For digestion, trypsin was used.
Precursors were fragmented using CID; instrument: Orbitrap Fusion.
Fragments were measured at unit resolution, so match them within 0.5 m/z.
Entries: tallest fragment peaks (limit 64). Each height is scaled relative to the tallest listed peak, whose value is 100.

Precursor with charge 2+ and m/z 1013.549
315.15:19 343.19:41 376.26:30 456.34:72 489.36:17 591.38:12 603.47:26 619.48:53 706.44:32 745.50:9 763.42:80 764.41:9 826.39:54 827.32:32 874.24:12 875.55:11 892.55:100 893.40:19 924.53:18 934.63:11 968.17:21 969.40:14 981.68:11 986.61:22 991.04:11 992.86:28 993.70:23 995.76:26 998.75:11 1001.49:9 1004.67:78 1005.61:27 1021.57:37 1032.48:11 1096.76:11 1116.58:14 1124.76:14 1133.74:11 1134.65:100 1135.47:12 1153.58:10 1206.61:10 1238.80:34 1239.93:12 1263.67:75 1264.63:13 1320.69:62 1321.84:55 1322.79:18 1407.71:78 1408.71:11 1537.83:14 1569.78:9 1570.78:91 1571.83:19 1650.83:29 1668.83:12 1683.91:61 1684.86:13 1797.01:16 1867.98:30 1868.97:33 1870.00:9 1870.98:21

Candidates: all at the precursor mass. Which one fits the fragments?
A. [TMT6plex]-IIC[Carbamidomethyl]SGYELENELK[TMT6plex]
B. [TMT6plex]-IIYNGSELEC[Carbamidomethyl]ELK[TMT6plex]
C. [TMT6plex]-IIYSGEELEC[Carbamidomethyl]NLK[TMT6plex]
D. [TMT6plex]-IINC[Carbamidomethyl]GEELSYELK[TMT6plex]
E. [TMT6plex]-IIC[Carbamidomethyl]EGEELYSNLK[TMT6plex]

C fits best. Matched b and y ions per candidate: 9 for A, 11 for B, 19 for C, 11 for D and 10 for E.

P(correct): 99%
Peaks accounted for: {"y1 +K[TMT6plex]": 376.26, "y2 +L": 489.36, "y3 +N": 603.47, "y4 +C[Carbamidomethyl]": 763.42, "y6 +LE": 1005.61, "y7 +E": 1134.65, "y8 +E": 1263.67, "y9 +G": 1320.69, "y10 +S": 1407.71, "y11 +Y": 1570.78, "y12 +I": 1683.91, "b1 +[TMT6plex]-I": 343.19, "b2 +I": 456.34, "b3 +Y": 619.48, "b4 +S": 706.44, "b7 +GEE": 1021.57, "b11": 1537.83, "b12 +L": 1650.83, "b5-18": 745.50, "a1": 315.15, "a3": 591.38, "b6 or y5": 892.55, "y7-18 or b8-18": 1116.58, "prec-18(2+)": 1004.67, "y4 M+1": 764.41, "y7 M+1": 1135.47, "y8 M+1": 1264.63, "y9 M+1": 1321.84, "y10 M+1": 1408.71, "y11 M+1": 1571.83, "y12 M+1": 1684.86}